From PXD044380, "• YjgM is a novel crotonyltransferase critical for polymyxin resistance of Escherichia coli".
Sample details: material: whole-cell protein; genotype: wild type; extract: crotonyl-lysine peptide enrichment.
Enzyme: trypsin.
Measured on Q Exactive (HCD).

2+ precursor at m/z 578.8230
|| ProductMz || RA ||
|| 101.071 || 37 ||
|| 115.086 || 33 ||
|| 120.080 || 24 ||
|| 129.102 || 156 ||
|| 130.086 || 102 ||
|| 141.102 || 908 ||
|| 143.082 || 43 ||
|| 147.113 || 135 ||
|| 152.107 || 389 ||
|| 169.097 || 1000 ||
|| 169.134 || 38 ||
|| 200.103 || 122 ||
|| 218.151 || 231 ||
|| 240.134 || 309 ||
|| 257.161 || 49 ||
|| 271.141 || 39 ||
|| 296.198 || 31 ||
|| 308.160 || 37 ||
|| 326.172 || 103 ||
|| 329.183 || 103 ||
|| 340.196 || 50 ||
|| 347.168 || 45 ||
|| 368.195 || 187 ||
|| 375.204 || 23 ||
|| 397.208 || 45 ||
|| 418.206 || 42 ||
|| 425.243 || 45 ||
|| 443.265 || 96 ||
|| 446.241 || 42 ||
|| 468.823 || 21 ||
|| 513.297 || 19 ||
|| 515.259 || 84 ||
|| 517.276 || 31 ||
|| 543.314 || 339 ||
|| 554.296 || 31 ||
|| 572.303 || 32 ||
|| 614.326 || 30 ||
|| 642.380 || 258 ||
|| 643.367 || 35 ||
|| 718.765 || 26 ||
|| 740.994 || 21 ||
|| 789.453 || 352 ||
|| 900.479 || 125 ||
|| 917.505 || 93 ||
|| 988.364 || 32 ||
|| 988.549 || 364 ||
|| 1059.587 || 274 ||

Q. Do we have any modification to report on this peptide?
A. Yes. On the peptide: crotonylation on K7.

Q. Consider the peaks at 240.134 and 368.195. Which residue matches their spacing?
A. A residue mass of 128.059, that of glutamine (Q), matches the observed gap of 128.061.

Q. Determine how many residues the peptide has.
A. 10 residues long.

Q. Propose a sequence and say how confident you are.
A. PAAQFVK[+68.0262]EAK (probable)

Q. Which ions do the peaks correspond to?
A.
b2	169.097
a2	141.102
y8	988.549
y6	789.453
y4	543.314
b3	240.134
y9	1059.587
y5	642.380
y2	218.151
b4	368.195
y1-H2O	129.102
y1	147.113
y7-NH3	900.479
internal-AQ	200.103
internal-K[+68.0262]E	326.172
y3-H2O	329.183
y1-NH3	130.086
internal-FVK[+68.0262]	443.265
y7	917.505
b5	515.259
a4	340.196
internal-VK[+68.0262]E	425.243
internal-K[+68.0262]EA	397.208
internal-AA	143.082
internal-AAQF	418.206
internal-AQFV	446.241
internal-AAQ	271.141
internal-K[+68.0262]E-H2O	308.160
immonium Q	101.071
internal-AA-CO	115.086
internal-VK[+68.0262]	296.198
b6	614.326
immonium F	120.080
internal-QFV	375.204